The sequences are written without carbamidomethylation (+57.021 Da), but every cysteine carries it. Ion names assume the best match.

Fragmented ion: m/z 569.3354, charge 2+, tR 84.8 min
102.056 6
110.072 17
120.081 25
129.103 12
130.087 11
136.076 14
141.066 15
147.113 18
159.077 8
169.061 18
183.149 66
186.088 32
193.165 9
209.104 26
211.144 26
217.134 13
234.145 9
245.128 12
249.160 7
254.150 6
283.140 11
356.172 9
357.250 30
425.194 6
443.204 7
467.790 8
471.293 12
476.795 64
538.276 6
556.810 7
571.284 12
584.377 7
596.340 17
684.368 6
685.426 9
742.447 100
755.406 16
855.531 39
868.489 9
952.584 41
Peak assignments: 147.11 y1 +K; 357.25 y3 +PL; 471.29 y4 +N; 584.38 y5 +L; 685.43 y6 +T; 742.45 y7 +G; 855.53 y8 +L; 952.58 y9 +P; 476.80 y9^2; 186.09 b2 +AN; 283.14 b3 +P; 129.10 y1-H2O; 130.09 y1-NH3; 467.79 y9-H2O^2; 169.06 b2-NH3; 141.07 int(GT-H2O); 159.08 int(GT); 183.15 int(PL-CO); 211.14 int(PL); 596.34 int(PLGTLN)
Best match: ANPLGTLNPLK (confidence 99%)
Molecular formula: C51H88N14O15
Calculated monoisotopic mass: 1136.6554 Da
Error: +0.8 ppm
Share of listed intensity explained: 71%
Neutral mass: 1136.656 Da
Further peaks fit a co-eluting peptide: AHFSISNSAEDPFIAIHAESK/4 at m/z 568.53, with 209.10 b2; 234.15 y2; 356.17 b3; 443.20 b4; 571.28 y5; 684.37 y6; 755.41 y7; 868.49 y8

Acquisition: organism=Homo sapiens. Recorded for this sample: material: saliva; clinical group: healthy; fraction: 8. The fragments were produced by HCD.